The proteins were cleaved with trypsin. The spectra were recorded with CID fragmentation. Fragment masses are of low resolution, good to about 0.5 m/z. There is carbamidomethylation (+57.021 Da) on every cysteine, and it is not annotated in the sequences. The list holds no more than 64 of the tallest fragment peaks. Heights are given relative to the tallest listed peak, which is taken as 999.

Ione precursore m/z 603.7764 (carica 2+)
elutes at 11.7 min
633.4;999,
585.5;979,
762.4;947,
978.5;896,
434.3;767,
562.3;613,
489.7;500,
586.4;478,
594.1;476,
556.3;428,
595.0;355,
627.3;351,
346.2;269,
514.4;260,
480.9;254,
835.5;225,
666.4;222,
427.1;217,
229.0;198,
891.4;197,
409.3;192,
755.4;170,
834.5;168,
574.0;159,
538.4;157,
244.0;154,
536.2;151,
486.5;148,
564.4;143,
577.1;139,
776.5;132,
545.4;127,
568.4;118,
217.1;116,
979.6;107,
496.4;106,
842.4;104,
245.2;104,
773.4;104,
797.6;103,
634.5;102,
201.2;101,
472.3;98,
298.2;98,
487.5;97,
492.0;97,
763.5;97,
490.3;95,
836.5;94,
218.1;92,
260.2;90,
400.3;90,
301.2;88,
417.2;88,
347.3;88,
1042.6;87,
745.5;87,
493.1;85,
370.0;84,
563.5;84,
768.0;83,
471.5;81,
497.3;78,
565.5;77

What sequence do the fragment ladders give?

Precursor at m/z 603.7764 and 2+, hence neutral mass 1205.538 Da.

The y ions, taken from the C-terminus, build up from water plus a proton (19.018):
y2 218.1: +199.1 = a gap, perhaps A + K/Q
y3 347.3: +129.2 = E
y4 434.3: +87.0 = S
y5 562.3: +128.0 = K/Q
y6 633.4: +71.1 = A
y7 762.4: +129.0 = E
y8 891.4: +129.0 = E
y9 978.5: +87.1 = S
Remaining mass between the last y ion and MH+: 228.0 = a gap, perhaps D + L/I, or E + V, or M + P, or N + N

b series, N-terminal residue first, counted from a proton (1.007):
b2 229.0: +228.0 = a gap, perhaps D + L/I, or E + V, or M + P, or N + N
b? 773.4: +544.4 = an open gap

Combined: [228.0 Da]SEEA(K/Q)SE[199.1 Da]. These steps give only the mass of each gap.

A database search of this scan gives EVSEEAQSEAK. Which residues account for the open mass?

EV weighs 228.111, for the gap of 228.0.
AK weighs 199.132, for the gap of 199.1.
Calculated mass 1205.541 Da; observed 1205.538 Da.

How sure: 0.99
Explained peaks: 201.2 = a2+ or y2-NH3+ | 218.1 = y2+ | 229.0 = b2+ | 298.2 = b3-H2O+ | 347.3 = y3+ | 417.2 = a4+ or y4-NH3+ | 434.3 = y4+ | 489.7 = y9++ | 556.3 = b5-H2O+ | 562.3 = y5+ | 563.5 = y5+ isotope | 627.3 = b6-H2O+ | 633.4 = y6+ | 634.5 = y6+ isotope | 755.4 = b7-H2O+ | 762.4 = y7+ | 763.5 = y7+ isotope | 773.4 = b7+ | 842.4 = b8-H2O+ | 891.4 = y8+ | 978.5 = y9+ | 979.6 = y9+ isotope